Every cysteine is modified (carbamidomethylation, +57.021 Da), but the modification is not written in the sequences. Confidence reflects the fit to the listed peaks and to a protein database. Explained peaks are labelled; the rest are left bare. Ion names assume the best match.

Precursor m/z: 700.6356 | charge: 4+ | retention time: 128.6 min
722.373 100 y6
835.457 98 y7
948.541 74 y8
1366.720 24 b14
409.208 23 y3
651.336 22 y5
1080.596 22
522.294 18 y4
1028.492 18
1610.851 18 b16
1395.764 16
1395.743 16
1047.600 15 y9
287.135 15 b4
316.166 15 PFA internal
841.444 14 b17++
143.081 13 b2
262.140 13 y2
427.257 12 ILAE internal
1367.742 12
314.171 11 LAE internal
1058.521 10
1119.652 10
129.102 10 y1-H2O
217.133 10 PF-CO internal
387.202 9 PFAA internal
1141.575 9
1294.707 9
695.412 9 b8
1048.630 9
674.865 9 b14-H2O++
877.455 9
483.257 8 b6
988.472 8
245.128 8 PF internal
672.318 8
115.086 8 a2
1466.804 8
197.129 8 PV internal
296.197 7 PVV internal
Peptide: AAGSPVVLKPSEETPFAAVILAEIFDK
Reliability: 0.99
Not ruled out: n/a
Modified residues: none; Calculated monoisotopic mass: 2798.5106 Da; Mass error: +1.0 ppm; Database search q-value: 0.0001; Source protein: Putative aldehyde dehydrogenase (SAV2122, Q99SD6); Residues: 162-188; Species: Staphylococcus aureus; Termini: one end was not made by the enzyme

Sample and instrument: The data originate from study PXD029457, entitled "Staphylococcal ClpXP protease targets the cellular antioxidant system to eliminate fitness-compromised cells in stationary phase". The biological source of the sample is Staphylococcus aureus. The protein sample was treated with trypsin for digestion. Analysis was carried out on Orbitrap Fusion Lumos.